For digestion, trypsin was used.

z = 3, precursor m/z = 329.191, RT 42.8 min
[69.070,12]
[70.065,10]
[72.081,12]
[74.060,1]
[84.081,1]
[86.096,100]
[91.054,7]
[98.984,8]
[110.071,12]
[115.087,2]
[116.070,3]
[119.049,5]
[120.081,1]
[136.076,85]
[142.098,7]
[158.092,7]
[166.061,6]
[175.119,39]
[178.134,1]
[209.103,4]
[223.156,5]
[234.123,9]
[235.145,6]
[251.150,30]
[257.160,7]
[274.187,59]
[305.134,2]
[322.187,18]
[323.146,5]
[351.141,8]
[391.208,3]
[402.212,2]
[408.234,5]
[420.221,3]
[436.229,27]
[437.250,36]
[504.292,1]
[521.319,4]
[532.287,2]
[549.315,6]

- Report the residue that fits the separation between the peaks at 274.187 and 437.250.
  Measured gap 163.063 versus residue mass 163.063: a match to tyrosine (Y).

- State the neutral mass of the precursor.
  Result 984.551 Da; calc: (m/z − 1.00728) × 3.

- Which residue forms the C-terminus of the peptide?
  R (arginine).

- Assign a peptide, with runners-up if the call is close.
  - LHANIYVR (confident, 99%)

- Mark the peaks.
  72.08  V immonium
86.10  L/I immonium
110.07  H immonium
136.08  Y immonium
158.09  y1-NH3
175.12  y1
209.10  HA internal
223.16  a2
251.15  b2
257.16  y2-NH3
274.19  y2
322.19  b3
323.15  HAN internal
408.23  a4
420.22  y3-NH3
436.23  b4
437.25  y3
521.32  a5
532.29  b5-NH3
549.32  b5